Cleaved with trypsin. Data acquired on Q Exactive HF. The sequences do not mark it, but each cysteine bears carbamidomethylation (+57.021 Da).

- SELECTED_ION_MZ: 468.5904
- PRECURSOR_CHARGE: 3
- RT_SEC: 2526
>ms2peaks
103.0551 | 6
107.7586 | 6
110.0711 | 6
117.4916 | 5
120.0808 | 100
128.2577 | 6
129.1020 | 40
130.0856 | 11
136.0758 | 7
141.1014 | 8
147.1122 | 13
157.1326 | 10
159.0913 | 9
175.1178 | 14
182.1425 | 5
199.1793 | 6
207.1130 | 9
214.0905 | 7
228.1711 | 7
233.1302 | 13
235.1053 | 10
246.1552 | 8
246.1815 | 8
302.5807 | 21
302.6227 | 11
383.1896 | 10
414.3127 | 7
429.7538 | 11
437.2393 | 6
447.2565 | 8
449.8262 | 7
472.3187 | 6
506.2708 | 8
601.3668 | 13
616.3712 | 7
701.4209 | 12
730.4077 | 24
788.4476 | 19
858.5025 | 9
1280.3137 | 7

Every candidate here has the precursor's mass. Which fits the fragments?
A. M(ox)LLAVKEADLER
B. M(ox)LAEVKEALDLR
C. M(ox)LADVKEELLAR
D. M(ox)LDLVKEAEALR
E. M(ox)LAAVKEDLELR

Answer: C (M(ox)LADVKEELLAR).

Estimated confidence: 0.99
What each peak is: 730.4077 -> y6, 175.1178 -> y1, 601.3668 -> y5, 233.1302 -> a2, 429.7538 -> y7^2+, 383.1896 -> b4-CH4SO, 858.5025 -> y7, 447.2565 -> prec-CH4SO^3+, 246.1552 -> y2, 472.3187 -> y4